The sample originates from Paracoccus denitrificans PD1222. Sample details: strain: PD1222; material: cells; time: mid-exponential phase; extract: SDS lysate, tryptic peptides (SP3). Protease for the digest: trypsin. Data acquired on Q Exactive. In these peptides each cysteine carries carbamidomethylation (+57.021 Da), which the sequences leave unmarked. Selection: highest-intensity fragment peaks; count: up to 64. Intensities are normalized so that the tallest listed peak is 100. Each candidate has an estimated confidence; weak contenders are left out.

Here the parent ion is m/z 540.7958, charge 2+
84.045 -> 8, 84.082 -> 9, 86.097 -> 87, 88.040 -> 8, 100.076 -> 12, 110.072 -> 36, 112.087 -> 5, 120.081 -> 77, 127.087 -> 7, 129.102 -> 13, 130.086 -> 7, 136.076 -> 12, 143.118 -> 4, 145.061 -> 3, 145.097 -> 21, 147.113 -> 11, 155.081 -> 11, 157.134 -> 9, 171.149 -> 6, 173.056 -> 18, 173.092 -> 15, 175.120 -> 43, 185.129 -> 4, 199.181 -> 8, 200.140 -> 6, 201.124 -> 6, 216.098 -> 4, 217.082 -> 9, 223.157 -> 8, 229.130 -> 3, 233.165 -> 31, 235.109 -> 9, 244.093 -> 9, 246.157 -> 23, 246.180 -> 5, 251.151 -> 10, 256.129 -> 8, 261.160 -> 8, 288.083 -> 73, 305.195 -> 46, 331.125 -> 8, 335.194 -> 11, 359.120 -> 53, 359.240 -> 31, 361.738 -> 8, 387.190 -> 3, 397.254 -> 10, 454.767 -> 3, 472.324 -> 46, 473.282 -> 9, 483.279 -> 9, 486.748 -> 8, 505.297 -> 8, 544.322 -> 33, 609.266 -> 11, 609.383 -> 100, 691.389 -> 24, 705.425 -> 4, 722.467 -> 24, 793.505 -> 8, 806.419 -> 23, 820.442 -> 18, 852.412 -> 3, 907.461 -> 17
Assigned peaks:
86.097: immonium L/I
88.040: a(1)
110.072: immonium H
112.087: immonium R-NH3
145.061: a(2)
157.134: AI-CO internal
173.056: b(2)
175.120: y(1)
185.129: AI internal
223.157: IH-CO internal
229.130: y(2)-NH3
244.093: GDA internal
246.157: y(2)
251.151: IH internal
288.083: b(3)
305.195: y(5)(2+)
331.125: a(4)
359.120: b(4)
359.240: y(3)
361.738: y(6)(2+)
397.254: y(7)(2+)
454.767: y(8)(2+)
472.324: y(4)
483.279: y(9)(2+)
609.266: b(6)
609.383: y(5)
722.467: y(6)
793.505: y(7)
ID: DGDAIHLLAR
Match probability: 0.99
Chemical formula: C46H77N15O15; Mass error: +4.3 ppm; Matched intensity: 60%; Bond coverage: 9 of 9; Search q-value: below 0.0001; Protein: GCN5-related N-acetyltransferase (Pden_2843, A1B5Y3); Protein positions: 35-44; Protein's organism: Paracoccus denitrificans; Precursor neutral mass: 1079.577 Da